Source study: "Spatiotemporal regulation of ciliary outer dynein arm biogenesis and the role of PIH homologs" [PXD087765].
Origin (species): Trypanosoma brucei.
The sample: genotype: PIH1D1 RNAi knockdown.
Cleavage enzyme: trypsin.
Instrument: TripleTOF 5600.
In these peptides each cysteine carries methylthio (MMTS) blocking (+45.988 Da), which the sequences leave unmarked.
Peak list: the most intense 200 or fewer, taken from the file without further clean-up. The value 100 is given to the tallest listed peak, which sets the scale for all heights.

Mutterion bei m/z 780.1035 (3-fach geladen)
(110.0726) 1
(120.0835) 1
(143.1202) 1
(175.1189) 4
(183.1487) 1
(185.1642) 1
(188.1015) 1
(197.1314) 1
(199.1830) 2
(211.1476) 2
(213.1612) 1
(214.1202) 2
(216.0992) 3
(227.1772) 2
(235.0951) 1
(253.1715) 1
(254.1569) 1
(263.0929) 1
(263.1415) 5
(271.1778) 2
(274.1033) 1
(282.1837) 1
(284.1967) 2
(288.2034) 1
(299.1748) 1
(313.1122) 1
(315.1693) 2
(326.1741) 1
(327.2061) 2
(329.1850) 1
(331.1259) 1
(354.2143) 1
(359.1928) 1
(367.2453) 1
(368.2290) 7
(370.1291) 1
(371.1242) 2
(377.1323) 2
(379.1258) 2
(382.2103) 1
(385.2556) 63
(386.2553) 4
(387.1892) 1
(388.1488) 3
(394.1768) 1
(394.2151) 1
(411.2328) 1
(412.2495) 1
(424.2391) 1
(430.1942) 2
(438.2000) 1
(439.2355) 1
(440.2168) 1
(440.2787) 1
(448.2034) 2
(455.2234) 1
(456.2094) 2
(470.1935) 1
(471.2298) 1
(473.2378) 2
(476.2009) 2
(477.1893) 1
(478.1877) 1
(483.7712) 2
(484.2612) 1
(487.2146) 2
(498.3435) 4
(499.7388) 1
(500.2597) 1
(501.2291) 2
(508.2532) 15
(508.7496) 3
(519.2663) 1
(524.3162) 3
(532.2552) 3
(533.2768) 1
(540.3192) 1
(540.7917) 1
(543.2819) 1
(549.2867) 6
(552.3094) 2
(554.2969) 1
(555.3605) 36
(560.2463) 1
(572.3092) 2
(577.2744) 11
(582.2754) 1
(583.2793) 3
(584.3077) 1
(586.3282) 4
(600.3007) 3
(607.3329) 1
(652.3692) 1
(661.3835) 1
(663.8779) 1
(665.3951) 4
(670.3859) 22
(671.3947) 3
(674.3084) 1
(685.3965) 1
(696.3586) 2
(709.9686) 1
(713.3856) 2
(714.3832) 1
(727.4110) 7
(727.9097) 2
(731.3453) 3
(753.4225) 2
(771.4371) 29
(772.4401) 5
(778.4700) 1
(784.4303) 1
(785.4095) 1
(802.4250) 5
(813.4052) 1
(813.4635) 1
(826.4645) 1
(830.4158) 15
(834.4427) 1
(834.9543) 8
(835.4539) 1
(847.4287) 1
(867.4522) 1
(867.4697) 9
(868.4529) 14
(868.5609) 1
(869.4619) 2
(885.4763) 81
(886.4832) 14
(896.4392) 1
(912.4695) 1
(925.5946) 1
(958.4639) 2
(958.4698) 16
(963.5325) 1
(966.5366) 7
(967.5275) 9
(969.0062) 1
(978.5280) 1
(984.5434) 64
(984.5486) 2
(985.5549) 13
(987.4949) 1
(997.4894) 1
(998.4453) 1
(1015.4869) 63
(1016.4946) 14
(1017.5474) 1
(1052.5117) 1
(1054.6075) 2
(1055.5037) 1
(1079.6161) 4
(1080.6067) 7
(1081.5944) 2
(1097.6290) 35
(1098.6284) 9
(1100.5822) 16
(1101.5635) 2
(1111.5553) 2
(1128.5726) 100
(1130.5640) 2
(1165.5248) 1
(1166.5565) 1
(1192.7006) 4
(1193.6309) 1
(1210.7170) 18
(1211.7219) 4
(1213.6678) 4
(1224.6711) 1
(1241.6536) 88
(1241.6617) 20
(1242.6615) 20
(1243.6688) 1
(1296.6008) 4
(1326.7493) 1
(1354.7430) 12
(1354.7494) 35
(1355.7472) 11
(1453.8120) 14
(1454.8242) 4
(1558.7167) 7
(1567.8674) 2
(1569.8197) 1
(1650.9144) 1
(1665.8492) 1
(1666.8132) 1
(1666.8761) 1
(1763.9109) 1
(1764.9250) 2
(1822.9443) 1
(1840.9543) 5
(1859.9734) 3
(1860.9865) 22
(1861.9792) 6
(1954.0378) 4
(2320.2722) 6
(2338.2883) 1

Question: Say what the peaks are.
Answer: 175.1189 y1; 288.2034 y2; 385.2556 y3; 498.3435 y4; 555.3605 y5; 670.3859 y6; 771.4371 y7; 885.4763 y8; 984.5486 y9; 1097.6290 y10; 1210.7170 y11; 326.1741 b3; 440.2168 b4; 577.2744 b5; 731.3453 b7; 830.4158 b8; 958.4698 b9; 1015.4869 b10; 508.2532 b10^2+; 1128.5726 b11; 1241.6617 b12; 1354.7494 b13; 1453.8120 b14; 727.4110 b14^2+; 1567.8674 b15; 784.4303 b15^2+; 834.9543 b16^2+; 1840.9543 b18; 1954.0378 b19; 271.1778 y2-NH3; 367.2453 y3-H2O; 368.2290 y3-NH3; 652.3692 y6-H2O; 753.4225 y7-H2O; 867.4697 y8-H2O; 868.4529 y8-NH3; 966.5366 y9-H2O; 967.5275 y9-NH3; 483.7712 y9-H2O^2+; 484.2612 y9-NH3^2+; 1079.6161 y10-H2O; 1080.6067 y10-NH3; 540.3192 y10-H2O^2+; 1192.7006 y11-H2O; 560.2463 b5-NH3; 471.2298 b9-NH3^2+; 997.4894 b10-H2O; 499.7388 b10-NH3^2+; 1111.5553 b11-NH3; 1650.9144 b16-H2O; 1822.9443 b18-H2O; 912.4695 b18-NH3^2+; 969.0062 b19-NH3^2+; 1017.5474 b20-NH3^2+; 197.1314 a2; 802.4250 a8; 987.4949 a10; 1100.5822 a11; 1213.6678 a12; 1326.7493 a13; 2338.2883 prec; 183.1487 int(IP-CO); 185.1642 int(IV-CO); 188.1015 int(TN-CO); 199.1830 int(II-CO); 211.1476 int(IP); 213.1612 int(IV); 214.1202 int(VN); 216.0992 int(TN); 227.1772 int(II); 274.1033 int(TDG); 284.1967 int(GII); 299.1748 int(QGI); 313.1122 int(NTD-H2O); 315.1693 int(VNT); 327.2061 int(IVN); 329.1850 int(ITN); 331.1259 int(NTD); 382.2103 int(PGVQ); 387.1892 int(TDGI); 388.1488 int(NTDG); 412.2495 int(QGII); 430.1942 int(VNTD); 439.2355 int(PGVQG); 552.3094 int(PGVQGI); 110.0726 imm(H); 386.2553 y3 isotope; 508.7496 b10^2+ isotope; 671.3947 y6 isotope; 727.9097 b14^2+ isotope; 772.4401 y7 isotope; 835.4539 b16^2+ isotope; 869.4619 y8-NH3 isotope; 886.4832 y8 isotope; 1016.4946 b10 isotope; 1081.5944 y10-NH3 isotope; 1098.6284 y10 isotope; 1211.7219 y11 isotope; 1242.6615 b12 isotope; 1243.6688 b12 2nd isotope; 1355.7472 b13 isotope; 1454.8242 b14 isotope

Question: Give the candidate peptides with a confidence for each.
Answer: (-17.03)-QITNHPGVQGIIIVNTDGIPIR
Estimated confidence: confident, 99%

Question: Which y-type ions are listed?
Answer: y1, y2, y3, y4, y5, y6, y7, y8, y9, y10 and y11.

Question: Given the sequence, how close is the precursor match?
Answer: Theoretical m/z = 780.1008, thus error = +3.5 ppm.

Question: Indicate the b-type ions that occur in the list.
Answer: b3, b4, b5, b7, b8, b9, b10, b11, b12, b13, b14, b15, b16, b18 and b19.